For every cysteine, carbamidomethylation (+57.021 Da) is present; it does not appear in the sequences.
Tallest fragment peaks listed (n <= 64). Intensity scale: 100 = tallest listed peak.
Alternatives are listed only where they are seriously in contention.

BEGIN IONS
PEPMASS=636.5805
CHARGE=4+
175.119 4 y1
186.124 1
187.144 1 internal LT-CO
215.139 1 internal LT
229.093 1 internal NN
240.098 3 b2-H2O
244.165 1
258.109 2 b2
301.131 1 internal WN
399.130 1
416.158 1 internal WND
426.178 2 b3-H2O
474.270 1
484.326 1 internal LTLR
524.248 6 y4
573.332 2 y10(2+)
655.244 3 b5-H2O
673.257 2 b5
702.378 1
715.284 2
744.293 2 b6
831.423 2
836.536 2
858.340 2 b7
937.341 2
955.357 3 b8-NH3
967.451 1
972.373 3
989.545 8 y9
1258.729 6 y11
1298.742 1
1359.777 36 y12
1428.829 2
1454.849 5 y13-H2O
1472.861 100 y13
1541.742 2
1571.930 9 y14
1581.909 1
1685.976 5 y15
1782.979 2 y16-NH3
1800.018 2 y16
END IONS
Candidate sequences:
1. EQWNDANNVLTLRPGVVIGYER 50%
2. EQWNDANNVLTIRPGVVIGYER 50%
The I/L forms fit the peaks equally well.
Neutral mass: 2542.293 Da

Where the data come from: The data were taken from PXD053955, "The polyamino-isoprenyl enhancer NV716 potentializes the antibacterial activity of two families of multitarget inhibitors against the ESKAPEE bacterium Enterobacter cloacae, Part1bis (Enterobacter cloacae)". Sample species: Enterobacter cloacae. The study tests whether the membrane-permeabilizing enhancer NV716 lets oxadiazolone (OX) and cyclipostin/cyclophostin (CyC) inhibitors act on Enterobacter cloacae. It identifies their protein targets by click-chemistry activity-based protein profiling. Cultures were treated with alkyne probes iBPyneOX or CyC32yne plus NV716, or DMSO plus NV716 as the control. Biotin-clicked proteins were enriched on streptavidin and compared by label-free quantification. Experimental condition: strain: ATCC 23355; material: cell lysate; extract: streptavidin enrichment of click-labelled proteins. Enzymatic digestion was performed using trypsin. Recorded on Q Exactive Plus. Note that fragments of known charge are reported as if singly charged.